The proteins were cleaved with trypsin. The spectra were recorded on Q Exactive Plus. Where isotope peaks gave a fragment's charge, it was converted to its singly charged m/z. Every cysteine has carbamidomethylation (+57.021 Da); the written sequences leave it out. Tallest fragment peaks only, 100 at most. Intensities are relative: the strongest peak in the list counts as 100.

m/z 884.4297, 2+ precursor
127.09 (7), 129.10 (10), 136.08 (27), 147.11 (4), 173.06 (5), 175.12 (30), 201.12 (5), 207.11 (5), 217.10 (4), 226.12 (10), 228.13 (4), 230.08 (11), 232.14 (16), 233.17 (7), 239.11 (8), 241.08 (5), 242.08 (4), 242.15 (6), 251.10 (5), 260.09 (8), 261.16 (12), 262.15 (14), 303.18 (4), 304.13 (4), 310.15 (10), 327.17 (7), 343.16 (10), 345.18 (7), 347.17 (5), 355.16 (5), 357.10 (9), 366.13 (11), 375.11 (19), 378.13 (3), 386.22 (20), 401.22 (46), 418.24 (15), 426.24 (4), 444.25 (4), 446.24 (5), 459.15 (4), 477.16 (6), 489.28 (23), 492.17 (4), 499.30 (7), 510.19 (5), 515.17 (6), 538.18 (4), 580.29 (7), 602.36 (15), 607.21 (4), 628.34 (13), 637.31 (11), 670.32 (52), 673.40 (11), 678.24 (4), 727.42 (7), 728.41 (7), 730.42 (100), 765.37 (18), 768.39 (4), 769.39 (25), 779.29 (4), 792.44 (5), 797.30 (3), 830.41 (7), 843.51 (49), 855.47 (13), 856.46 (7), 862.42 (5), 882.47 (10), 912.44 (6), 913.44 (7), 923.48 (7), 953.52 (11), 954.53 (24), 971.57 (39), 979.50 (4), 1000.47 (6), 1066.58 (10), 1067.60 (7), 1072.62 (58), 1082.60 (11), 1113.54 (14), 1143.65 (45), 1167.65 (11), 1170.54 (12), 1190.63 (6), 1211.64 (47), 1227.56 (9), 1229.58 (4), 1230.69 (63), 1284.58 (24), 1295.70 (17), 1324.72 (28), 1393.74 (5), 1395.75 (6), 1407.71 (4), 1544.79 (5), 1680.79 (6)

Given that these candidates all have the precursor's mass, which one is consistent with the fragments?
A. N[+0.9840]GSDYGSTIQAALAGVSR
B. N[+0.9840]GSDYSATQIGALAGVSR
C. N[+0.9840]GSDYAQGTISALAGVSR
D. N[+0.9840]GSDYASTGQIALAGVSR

Candidate B, N[+0.9840]GSDYSATQIGALAGVSR. Matched b and y ions per candidate: 12 for A, 18 for B, 12 for C and 15 for D.

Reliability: very strong
Peaks accounted for: 136.08 = imm(Y); 173.06 = b2; 175.12 = y1; 228.13 = int(AGV); 242.08 = b3-H2O; 242.15 = int(QI); 251.10 = int(YS); 260.09 = b3; 262.15 = y2; 357.10 = b4-H2O; 366.13 = int(SDY); 375.11 = b4; 401.22 = y4-NH3; 418.24 = y4; 489.28 = y5; 510.19 = a5; 538.18 = b5; 602.36 = y6; 673.40 = y7; 678.24 = b7-H2O; 730.42 = y8; 779.29 = b8-H2O; 797.30 = b8; 843.51 = y9; 954.53 = y10-NH3; 971.57 = y10; 1072.62 = y11; 1143.65 = y12; 1230.69 = y13; 1393.74 = y14